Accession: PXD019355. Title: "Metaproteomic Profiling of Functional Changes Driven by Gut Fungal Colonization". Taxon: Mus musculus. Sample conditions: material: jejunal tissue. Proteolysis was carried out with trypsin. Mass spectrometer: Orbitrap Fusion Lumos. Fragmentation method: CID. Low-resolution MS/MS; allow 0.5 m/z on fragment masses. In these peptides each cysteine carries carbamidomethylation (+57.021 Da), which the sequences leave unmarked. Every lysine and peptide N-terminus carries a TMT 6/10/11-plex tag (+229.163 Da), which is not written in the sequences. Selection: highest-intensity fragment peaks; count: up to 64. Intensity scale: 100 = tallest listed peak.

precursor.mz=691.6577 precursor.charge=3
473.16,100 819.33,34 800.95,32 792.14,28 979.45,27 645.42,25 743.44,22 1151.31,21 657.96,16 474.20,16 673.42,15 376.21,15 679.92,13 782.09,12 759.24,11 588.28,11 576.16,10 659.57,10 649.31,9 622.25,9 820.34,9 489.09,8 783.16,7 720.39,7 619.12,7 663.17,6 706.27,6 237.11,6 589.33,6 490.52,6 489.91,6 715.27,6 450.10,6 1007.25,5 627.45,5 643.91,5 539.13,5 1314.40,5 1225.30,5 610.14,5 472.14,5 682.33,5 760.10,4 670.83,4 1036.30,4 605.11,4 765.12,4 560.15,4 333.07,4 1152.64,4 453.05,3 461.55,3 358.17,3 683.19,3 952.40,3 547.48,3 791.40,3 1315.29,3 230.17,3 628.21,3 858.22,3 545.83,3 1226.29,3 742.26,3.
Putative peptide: QMCGLCGDYNGDPK
Estimated confidence: confident, 99%
Molecular formula: C80[13C]8H139N21[15N]2O28S3
Cleavages seen: 13 of 13
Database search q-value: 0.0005
From protein: Mucin-2 (Fcgbp, E9Q9C6)
Protein positions: 969-982
Species: Mus musculus
Observed mass: 2071.951 Da
Peak labels:
y2(2+): 237.11
y1: 376.21
b2-NH3: 472.14
y2: 473.16
y2+i: 474.20
b2: 489.09
b8(2+): 576.16
y3: 588.28
y4: 645.42
b3: 649.31
b9(2+): 657.96
b4: 706.27
b11(2+): 743.44
y5: 759.24
y5+i: 760.10
b12(2+): 800.95
b5: 819.33
b5+i: 820.34
y13(2+): 858.22
b6: 979.45
b7: 1036.30
b8: 1151.31
b9: 1314.40
b9+i: 1315.29